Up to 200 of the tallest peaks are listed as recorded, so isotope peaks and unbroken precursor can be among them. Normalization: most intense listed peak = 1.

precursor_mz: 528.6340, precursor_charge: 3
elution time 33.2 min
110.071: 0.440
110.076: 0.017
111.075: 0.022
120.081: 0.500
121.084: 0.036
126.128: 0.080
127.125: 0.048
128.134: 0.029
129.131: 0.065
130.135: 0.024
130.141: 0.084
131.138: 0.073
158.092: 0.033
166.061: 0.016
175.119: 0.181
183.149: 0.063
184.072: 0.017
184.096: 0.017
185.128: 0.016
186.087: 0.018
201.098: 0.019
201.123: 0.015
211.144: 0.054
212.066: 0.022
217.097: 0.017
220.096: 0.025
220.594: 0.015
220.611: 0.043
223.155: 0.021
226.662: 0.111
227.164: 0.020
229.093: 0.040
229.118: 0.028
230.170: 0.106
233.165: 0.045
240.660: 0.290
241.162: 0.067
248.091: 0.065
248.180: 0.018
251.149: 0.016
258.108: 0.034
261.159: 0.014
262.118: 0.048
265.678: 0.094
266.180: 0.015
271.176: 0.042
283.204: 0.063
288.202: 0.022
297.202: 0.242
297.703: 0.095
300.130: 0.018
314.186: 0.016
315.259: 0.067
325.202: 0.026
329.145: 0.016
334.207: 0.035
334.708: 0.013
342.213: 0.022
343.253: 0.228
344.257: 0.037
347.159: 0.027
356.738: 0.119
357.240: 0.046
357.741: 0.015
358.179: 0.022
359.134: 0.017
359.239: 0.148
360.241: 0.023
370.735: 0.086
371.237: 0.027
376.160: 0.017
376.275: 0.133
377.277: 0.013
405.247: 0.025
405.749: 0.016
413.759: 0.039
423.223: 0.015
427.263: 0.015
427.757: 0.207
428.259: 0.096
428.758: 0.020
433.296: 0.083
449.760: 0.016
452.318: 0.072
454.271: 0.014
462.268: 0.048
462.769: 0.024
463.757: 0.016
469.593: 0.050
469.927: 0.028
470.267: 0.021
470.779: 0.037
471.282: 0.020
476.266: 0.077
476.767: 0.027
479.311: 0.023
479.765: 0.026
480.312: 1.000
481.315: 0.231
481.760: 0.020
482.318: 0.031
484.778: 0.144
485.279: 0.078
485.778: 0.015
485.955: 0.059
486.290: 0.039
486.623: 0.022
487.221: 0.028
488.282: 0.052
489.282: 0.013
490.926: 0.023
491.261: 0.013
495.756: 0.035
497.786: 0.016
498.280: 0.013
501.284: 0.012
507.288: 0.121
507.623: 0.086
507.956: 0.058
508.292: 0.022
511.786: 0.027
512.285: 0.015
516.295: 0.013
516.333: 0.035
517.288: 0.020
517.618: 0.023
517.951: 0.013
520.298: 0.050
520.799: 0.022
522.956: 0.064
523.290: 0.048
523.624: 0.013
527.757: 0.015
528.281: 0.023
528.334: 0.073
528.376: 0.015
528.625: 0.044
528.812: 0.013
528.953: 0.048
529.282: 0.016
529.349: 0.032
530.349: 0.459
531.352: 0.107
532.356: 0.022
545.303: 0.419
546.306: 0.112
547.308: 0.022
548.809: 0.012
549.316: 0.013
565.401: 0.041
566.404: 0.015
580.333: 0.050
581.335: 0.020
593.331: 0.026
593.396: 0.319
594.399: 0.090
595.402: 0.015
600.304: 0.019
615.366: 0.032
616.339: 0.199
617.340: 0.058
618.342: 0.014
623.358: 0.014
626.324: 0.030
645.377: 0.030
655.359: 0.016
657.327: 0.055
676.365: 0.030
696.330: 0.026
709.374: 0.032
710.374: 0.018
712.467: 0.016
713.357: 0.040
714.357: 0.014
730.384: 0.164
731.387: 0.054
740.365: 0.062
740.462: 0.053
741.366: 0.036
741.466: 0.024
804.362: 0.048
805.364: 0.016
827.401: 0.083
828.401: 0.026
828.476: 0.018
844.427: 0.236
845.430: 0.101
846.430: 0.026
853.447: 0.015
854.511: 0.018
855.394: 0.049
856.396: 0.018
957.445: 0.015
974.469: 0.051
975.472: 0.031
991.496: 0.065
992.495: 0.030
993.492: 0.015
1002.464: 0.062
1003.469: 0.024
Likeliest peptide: [TMT6plex]-IHLFNNAGEAIR
Posterior probability: 0.99
Elemental formula: C68[13C]4H115N20[15N]O19
Calculated mass: 1582.8783 Da
Bonds covered: 11 of 11
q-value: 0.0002
Protein match: ABC transporter ATP-binding protein (DQK91_11135, A0A6P1ZG30)
Position in protein: 322-333
Organism: Oceanidesulfovibrio marinus
Measured neutral mass: 1582.880 Da
Stretches of unproven order: none
Annotation:
ion	m/z
b2	480.312
F immonium	120.081
H immonium	110.071
y5	545.303
b3	593.396
b2^2	240.660
b3^2	297.202
y8	844.427
b2 iso1	481.315
b1	343.253
b5^2	427.757
y6	616.339
y1	175.119
y7	730.384
y3	359.239
b6^2	484.778
y5 iso1	546.306
tag ion	230.170
y8 iso1	845.430
b5^2 iso1	428.259
b3^2 iso1	297.703
b3 iso1	594.399
b4^2	370.735
reporter ion	130.141
y8-NH3	827.401
reporter ion	126.128
b6^2 iso1	485.279
b6-NH3^2	476.266
reporter ion	131.138
a2	452.318
b2^2 iso1	241.162
a1	315.259
y9	991.496
reporter ion	129.131
precursor-NH3^3	522.956
y6 iso1	617.340
y7 iso1	731.387
b4	740.462
y4	488.282
y9-NH3	974.469
b7^2	520.298
precursor-NH3^3 iso1	523.290
reporter ion	127.125
internal FN	262.118
internal LF-CO	233.165
y2-NH3	271.176
a3	565.401
internal NN	229.093
y7-NH3	713.357
b1 iso1	344.257
F immonium iso1	121.084
internal AGE	258.108
y1-NH3	158.092
b2 iso2	482.318
y9-NH3 iso1	975.472
y9 iso1	992.495
reporter ion	128.134
b7-NH3^2	511.786
b4^2 iso1	371.237
b6-NH3^2 iso1	476.767
y8-NH3 iso1	828.401
y8 iso2	846.430
reporter ion	130.135
b4 iso1	741.466
y3 iso1	360.241
y3-NH3	342.213
b7^2 iso1	520.799
y2	288.202
H immonium iso1	111.075
y5 iso2	547.308
internal HL-CO	223.155
b5^2 iso2	428.758
internal NN-CO	201.098
internal NNA	300.130
b5	854.511
internal NA	186.087
internal FNN	376.160
internal AI	185.128
internal HL	251.149
internal AGEA	329.145
a4	712.467
b7-NH3^2 iso1	512.285
y9 iso2	993.492
b3 iso2	595.402
a3 iso1	566.404
b6^2 iso2	485.778
y6 iso2	618.342
internal LF	261.159
y7-NH3 iso1	714.357
y4 iso1	489.282
precursor-NH3^3 iso2	523.624
b8^2	548.809

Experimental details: Source organism: Oceanidesulfovibrio marinus. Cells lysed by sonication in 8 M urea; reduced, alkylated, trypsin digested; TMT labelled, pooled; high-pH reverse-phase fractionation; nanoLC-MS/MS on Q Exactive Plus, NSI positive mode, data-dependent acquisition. Sample conditions: run type: fraction series; strain: CS1; material: cells. enzyme=trypsin. Acquired on Q Exactive Plus with HCD.